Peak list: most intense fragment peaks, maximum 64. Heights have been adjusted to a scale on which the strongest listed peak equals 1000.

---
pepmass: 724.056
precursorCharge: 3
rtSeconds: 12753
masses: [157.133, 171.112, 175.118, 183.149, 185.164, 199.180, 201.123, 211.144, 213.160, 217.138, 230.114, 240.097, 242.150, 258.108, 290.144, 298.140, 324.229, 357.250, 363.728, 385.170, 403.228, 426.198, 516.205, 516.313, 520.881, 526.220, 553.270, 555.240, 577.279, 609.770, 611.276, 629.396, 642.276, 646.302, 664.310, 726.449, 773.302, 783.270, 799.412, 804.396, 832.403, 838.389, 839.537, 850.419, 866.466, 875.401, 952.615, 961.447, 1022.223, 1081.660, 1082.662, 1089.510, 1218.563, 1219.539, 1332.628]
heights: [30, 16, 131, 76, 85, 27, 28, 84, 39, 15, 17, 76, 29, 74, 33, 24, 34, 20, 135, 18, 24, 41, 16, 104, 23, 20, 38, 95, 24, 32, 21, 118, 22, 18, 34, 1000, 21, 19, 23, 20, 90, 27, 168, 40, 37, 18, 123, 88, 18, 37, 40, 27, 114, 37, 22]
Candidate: VLGC(cam)FSPAEQELLPLLLDR
Reliability: almost certain
Calculated monoisotopic mass: 2169.1504 Da; Bond coverage: 14 of 18; From protein: Peptidyl-tRNA hydrolase (PTRH1, Q86Y79); Species: Homo sapiens; Neutral mass: 2169.146 Da; Stretches of unproven order: V1-L2, G3-F5, P7-A8
Labelled peaks: 171.112 [internal-LG]; 175.118 [y1+]; 183.149 [internal-LP-CO]; 185.164 [a2+]; 211.144 [internal-LP]; 213.160 [b2+]; 230.114 [internal-EQ-CO]; 240.097 [internal-EQ-H2O]; 258.108 [internal-EQ]; 290.144 [y2+]; 298.140 [internal-PAE]; 324.229 [internal-LLP]; 363.728 [y6++]; 385.170 [internal-SPAE]; 403.228 [y3+]; 426.198 [internal-PAEQ]; 516.313 [y4+]; 555.240 [internal-PAEQE]; 577.279 [b5+]; 629.396 [y5+]; 646.302 [b6-H2O+]; 664.310 [b6+]; 726.449 [y6+]; 832.403 [b8+]; 839.537 [y7+]; 952.615 [y8+]; 961.447 [b9+]; 1081.660 [y9+]; 1082.662 [y9+ 13C]; 1089.510 [b10+]

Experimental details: The analysed material came from Homo sapiens. Ion dissociation was performed by HCD.